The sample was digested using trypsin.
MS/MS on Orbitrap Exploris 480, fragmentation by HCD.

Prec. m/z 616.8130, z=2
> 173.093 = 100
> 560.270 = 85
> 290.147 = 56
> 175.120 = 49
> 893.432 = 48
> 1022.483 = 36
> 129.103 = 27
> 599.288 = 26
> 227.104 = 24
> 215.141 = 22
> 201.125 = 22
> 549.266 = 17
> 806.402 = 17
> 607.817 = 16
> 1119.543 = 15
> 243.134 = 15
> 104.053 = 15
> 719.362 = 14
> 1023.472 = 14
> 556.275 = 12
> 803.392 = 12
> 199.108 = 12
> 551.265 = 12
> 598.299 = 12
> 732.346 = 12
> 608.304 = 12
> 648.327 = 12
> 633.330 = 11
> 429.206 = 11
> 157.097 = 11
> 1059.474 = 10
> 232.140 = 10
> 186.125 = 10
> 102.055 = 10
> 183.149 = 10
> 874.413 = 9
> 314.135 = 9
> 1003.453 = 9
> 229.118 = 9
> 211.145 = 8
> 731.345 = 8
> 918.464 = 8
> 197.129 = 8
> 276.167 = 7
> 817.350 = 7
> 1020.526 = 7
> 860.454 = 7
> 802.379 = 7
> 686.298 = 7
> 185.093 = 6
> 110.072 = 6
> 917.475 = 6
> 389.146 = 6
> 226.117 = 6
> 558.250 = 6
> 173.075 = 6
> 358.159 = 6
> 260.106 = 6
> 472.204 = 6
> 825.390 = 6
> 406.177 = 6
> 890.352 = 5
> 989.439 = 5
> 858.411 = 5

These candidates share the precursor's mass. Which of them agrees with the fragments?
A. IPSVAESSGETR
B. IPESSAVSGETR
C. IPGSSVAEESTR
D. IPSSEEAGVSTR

Option B. Totals of matched b and y ions: 7 for A, 11 for B, 6 for C and 7 for D.

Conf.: very strong
Peak identities: 560.270 = y11++, 175.120 = y1+, 893.432 = y9+, 1022.483 = y10+, 549.266 = y5+, 806.402 = y8+, 1119.543 = y11+, 719.362 = y7+, 551.265 = y11-H2O++, 608.304 = precursor-NH3++, 648.327 = y6+, 102.055 = imm(E), 183.149 = a2+, 314.135 = int PES, 211.145 = b2+, 276.167 = y2+, 472.204 = int PESSA